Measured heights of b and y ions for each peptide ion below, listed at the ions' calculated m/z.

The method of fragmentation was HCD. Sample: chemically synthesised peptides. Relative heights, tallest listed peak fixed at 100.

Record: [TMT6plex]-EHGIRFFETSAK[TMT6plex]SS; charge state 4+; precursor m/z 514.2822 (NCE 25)
752.891|2 "b11++"
717.372|12 "b10++"
673.856|15 "b9++"
650.360|12 "b13+++"
623.333|16 "b8++"
621.349|100 "b12+++"
558.811|2 "b7++"
550.340|21 "y3"
478.584|3 "b10+++"
463.584|1 "y10+++"
449.573|10 "b9+++"
415.891|6 "b8+++"
354.708|2 "y5++"
248.639|1 "b2++"
193.082|19 "y2"
106.050|4 "y1"

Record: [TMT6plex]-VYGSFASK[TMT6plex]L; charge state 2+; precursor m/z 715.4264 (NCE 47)
1101.614|4 "y8"
941.493|3 "b7"
938.551|4 "y7"
881.529|2 "y6"
854.461|7 "b6"
794.497|4 "y5"
783.424|12 "b5"
647.429|10 "y4"
636.355|28 "b4"
576.392|19 "y3"
549.323|18 "b3"
492.302|25 "b2"
489.360|14 "y2"
329.239|100 "b1"

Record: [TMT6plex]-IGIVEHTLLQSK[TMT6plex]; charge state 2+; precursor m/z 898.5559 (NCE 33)
1453.858|22 "y11"
1283.752|24 "y9"
1205.745|16 "b9"
1184.684|30 "y8"
1092.661|12 "b8"
1055.641|28 "y7"
979.577|16 "b7"
918.582|36 "y6"
878.530|24 "b6"
817.534|33 "y5"
741.471|58 "b5"
704.450|27 "y4"
612.428|39 "b4"
591.366|34 "y3"
513.360|43 "b3"
463.308|33 "y2"
400.276|18 "b2"
376.276|100 "y1"
343.254|48 "b1"

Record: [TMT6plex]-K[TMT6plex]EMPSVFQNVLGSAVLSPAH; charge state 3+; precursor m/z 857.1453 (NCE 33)
1277.733|4 "b7"
1164.637|5 "y12"
1130.664|6 "b6"
1123.635|4 "b17++"
1023.577|12 "b15++"
974.042|7 "b14++"
951.526|15 "y10"
938.524|8 "b13++"
895.008|8 "b12++"
866.497|19 "b11++"
847.511|10 "b3"
838.442|12 "y9"
809.955|54 "b10++"
760.421|71 "b9++"
716.471|3 "b2"
703.399|36 "b8++"
639.370|22 "b7++"
623.351|4 "y6"
587.428|5 "b1"
565.836|27 "b6++"
524.283|8 "y5"
516.302|14 "b5++"
472.786|4 "b4++"
424.259|4 "b3++"
411.199|20 "y4"
358.739|6 "b2++"
324.167|49 "y3"
227.114|7 "y2"
156.077|100 "y1"